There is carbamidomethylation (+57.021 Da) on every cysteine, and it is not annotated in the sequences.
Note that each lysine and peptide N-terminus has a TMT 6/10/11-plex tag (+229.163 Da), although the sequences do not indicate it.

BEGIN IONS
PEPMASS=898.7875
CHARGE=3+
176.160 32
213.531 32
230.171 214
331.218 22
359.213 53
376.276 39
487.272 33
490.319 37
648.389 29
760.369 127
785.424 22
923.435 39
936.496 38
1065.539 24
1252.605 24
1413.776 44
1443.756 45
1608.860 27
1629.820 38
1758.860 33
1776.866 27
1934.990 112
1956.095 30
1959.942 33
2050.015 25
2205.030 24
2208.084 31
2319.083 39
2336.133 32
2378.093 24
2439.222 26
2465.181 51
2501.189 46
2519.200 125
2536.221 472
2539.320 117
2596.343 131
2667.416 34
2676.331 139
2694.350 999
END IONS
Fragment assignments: 230.171 (whole tag), 331.218 (a1), 359.213 (b1), 376.276 (y1), 487.272 (b2), 490.319 (y2), 648.389 (y4), 760.369 (b5), 923.435 (b6), 936.496 (y7), 1065.539 (y8), 1443.756 (b8), 1608.860 (y11), 1629.820 (b10), 1758.860 (b11), 1934.990 (y13), 1959.942 (b13), 2050.015 (y14), 2205.030 (b16), 2208.084 (y16), 2319.083 (b17), 2336.133 (y17), 2694.350 (parent)
Putative IDs:
1. EQSADYYKGEESNSSANK [99%]
Modifications: only the fixed ones
Elemental formula: C106[13C]12H183N26[15N]3O42
Calculated monoisotopic mass: 2693.3389 Da
Share of listed intensity explained: 60%
Bonds covered: 13 of 17
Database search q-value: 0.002
Observed mass: 2693.341 Da
Residues whose order the peaks leave open: S3-A4, G9-E10, S12-N13, S15-A16

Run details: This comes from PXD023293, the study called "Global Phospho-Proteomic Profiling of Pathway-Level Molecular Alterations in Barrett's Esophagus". The sample was obtained from Homo sapiens. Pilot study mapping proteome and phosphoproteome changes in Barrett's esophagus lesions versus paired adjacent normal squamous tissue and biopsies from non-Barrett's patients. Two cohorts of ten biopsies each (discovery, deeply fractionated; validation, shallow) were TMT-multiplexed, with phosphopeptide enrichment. Sample conditions: material: esophageal biopsy; multiplexed: Barrett's esophagus, paired adjacent normal and non-Barrett's control biopsies. Proteins were digested with trypsin. The spectra were recorded on Q Exactive HF-X. The peak lists were processed by MaxQuant, which moves fragments of known charge to their 1+ m/z.